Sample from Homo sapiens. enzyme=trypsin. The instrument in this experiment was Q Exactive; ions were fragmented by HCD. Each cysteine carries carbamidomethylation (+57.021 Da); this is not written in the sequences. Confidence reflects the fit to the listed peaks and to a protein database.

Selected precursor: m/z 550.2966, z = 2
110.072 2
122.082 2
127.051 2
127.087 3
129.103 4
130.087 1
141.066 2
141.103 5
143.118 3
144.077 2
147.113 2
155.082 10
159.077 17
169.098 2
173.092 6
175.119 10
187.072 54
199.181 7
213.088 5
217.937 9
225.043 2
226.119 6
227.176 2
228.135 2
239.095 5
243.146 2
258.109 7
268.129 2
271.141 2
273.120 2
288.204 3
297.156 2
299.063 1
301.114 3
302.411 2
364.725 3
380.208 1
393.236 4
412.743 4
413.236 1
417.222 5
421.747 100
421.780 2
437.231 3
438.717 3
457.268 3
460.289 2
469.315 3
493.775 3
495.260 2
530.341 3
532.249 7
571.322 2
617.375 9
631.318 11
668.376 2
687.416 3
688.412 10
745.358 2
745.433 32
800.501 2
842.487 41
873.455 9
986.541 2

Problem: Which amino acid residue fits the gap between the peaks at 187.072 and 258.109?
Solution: Gap 71.037: alanine (A), residue mass 71.037.

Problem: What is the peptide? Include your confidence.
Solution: DAAPGASK[+114.0429]LR
Estimated probability: 99%

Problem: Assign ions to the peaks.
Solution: int. PG-28 at 127.087; int. AP-28 at 141.103; int. PG at 155.082; a_2 at 159.077; int. AP at 169.098; y_1 at 175.119; b_2 at 187.072; int. APG at 226.119; b_3 at 258.109; y_2 at 288.204; int. AAPG at 297.156; y_7-18(2+) at 412.743; y_7-17(2+) at 413.236; y_7(2+) at 421.747; y_8(2+) at 457.268; y_3 at 530.341; y_4 at 617.375; int. PGASK[+114.0429]L at 668.376; y_5 at 688.412; y_6 at 745.433; y_7 at 842.487

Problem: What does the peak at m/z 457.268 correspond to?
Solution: What appears at m/z 457.268 is y_8(2+), namely the last 8 residues (APGASKLR), charge 2+.

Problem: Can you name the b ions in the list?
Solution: b2 and b3.